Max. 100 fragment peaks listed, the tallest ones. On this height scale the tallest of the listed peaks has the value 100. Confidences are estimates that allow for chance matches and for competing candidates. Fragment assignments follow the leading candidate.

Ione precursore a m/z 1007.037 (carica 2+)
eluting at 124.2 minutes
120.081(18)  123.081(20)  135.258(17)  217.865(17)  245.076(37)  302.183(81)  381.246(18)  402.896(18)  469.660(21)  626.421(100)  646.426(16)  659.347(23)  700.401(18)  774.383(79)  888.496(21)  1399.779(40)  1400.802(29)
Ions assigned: 626.421 (y6) | 1399.779 (y13) | 700.401 (y13++) | 245.076 (b2) | 120.081 (immonium F)
Suggested sequence: DELGAQPPLGFFDPLGLVK
Estimated confidence: 0.60
Runners-up: other [0.40]
Precursor neutral mass: 2012.059 Da

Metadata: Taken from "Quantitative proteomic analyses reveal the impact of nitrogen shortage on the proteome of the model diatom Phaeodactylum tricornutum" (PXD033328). This one is from Phaeodactylum tricornutum. Experimental condition: strain: Pt1 CCMP2561; material: cells; time: 7 days. Protease used: trypsin. Recorded with HCD fragmentation (instrument: Q Exactive HF).